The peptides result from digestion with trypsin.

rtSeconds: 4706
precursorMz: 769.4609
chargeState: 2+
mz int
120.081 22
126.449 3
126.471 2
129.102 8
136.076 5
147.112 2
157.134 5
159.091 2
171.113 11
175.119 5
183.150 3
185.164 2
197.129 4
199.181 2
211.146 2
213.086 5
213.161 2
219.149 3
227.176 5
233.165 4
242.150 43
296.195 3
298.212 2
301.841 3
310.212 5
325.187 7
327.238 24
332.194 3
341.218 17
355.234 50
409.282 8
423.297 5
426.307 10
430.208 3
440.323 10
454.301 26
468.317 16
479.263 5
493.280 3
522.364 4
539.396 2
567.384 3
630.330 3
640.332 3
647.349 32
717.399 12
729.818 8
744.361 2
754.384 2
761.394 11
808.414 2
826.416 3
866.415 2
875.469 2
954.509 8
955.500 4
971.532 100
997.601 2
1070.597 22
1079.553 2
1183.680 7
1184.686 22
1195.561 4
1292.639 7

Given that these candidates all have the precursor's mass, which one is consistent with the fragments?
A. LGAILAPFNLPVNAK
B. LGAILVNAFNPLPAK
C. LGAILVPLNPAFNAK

Choose C, LGAILVPLNPAFNAK. Matched ions (b and y): 8 for A, 9 for B and 13 for C.

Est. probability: 0.99
Peaks accounted for:
120.081  imm. F
129.102  y(1)-H2O
147.112  y(1)
171.113  b(2)
183.150  internal-PL-CO
185.164  internal-LV-CO
197.129  internal-VP
199.181  internal-IL-CO
211.146  internal-PL
213.161  internal-LV
227.176  internal-IL
242.150  b(3)
298.212  internal-AIL
310.212  internal-LVP
325.187  internal-PLN
327.238  a(4)
332.194  y(3)
355.234  b(4)
423.297  internal-ILVP
430.208  internal-NPAF
440.323  a(5)
468.317  b(5)
479.263  y(4)
493.280  internal-PLNPA
567.384  b(6)
630.330  y(6)-NH3
647.349  y(6)
744.361  y(7)-NH3
761.394  y(7)
954.509  y(9)-NH3
971.532  y(9)
1070.597  y(10)
1183.680  y(11)